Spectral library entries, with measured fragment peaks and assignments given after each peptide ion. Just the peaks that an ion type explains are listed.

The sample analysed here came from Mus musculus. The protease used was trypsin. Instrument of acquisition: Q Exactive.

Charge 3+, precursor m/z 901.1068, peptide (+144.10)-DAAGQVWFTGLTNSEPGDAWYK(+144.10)
* [120.081,21%] [imm(F)]
* [136.076,6%] [imm(Y)]
* [145.108,6%] [tag ion]
* [155.082,4%] [int PG]
* [159.077,3%] [int TG]
* [159.092,42%] [imm(W)]
* [202.082,4%] [int NS]
* [215.139,3%] [int LT]
* [216.098,7%] [int TN]
* [227.103,3%] [int EP]
* [231.113,4%] [int FT-H2O]
* [249.123,3%] [int FT]
* [254.150,3%] [int TGL-H2O]
* [260.136,7%] [b_1+]
* [270.108,21%] [int PGD]
* [272.160,5%] [int TGL]
* [285.119,5%] [int TNS-H2O]
* [286.155,3%] [int VW]
* [291.215,43%] [y_1+]
* [303.130,3%] [int TNS]
* [331.173,7%] [b_2+]
* [341.145,14%] [int PGDA]
* [374.215,5%] [a_3+]
* [402.210,16%] [b_3+]
* [454.278,56%] [y_2+]
* [459.232,18%] [b_4+]
* [490.752,5%] [y_7++]
* [527.224,5%] [int PGDAW]
* [559.296,16%] [a_5+]
* [587.291,100%] [b_5+]
* [640.358,22%] [y_3+]
* [658.365,8%] [a_6+]
* [686.360,87%] [b_6+]
* [690.287,4%] [int PGDAWY]
* [711.396,27%] [y_4+]
* [826.420,5%] [y_5+]
* [844.444,7%] [a_7+]
* [872.439,21%] [b_7+]
* [883.443,10%] [y_6+]
* [980.496,49%] [y_7+]
* [1019.507,8%] [b_8+]
* [1091.534,3%] [y_8-H2O+]
* [1102.542,3%] [b_9-H2O+]
* [1159.571,3%] [b_10-H2O+]
* [1177.573,4%] [b_10+]
Chance of being right: 99%

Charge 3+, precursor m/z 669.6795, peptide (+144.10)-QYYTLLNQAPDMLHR
* [101.071,12%] [imm(Q)]
* [110.071,24%] [imm(H)]
* [136.076,25%] [imm(Y)]
* [145.108,31%] [tag ion]
* [175.119,55%] [y_1+]
* [273.168,19%] [b_1+]
* [384.694,12%] [y_6++]
* [436.231,19%] [b_2+]
* [556.302,48%] [y_4+]
* [571.299,13%] [a_3+]
* [599.295,29%] [b_3+]
* [671.328,20%] [y_5+]
* [682.332,80%] [b_4-H2O+]
* [700.336,35%] [b_4+]
* [768.382,100%] [y_6+]
* [795.417,35%] [b_5-H2O+]
* [813.427,40%] [b_5+]
* [839.418,23%] [y_7+]
* [926.512,12%] [b_6+]
Chance of being right: 99%

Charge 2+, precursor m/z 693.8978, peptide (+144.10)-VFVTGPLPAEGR
* [120.081,14%] [imm(F)]
* [145.109,75%] [tag ion]
* [158.092,11%] [y_1-NH3+]
* [169.097,7%] [int PA]
* [175.119,40%] [y_1+]
* [216.182,26%] [a_1+]
* [232.140,41%] [y_2+]
* [244.177,43%] [b_1+]
* [256.129,5%] [int TGP]
* [298.140,13%] [int PAE]
* [355.160,5%] [int PAEG]
* [391.246,46%] [b_2+]
* [462.320,16%] [a_3+]
* [490.315,24%] [b_3+]
* [512.246,30%] [y_5-NH3+]
* [529.273,28%] [y_5+]
* [573.352,10%] [b_4-H2O+]
* [591.365,5%] [b_4+]
* [642.357,14%] [y_6+]
* [648.388,10%] [b_5+]
* [739.410,34%] [y_7+]
* [779.404,5%] [y_8-NH3+]
* [796.432,65%] [y_8+]
* [880.455,5%] [y_9-NH3+]
* [897.479,100%] [y_9+]
* [996.547,44%] [y_10+]
* [1143.616,85%] [y_11+]
Chance of being right: 99%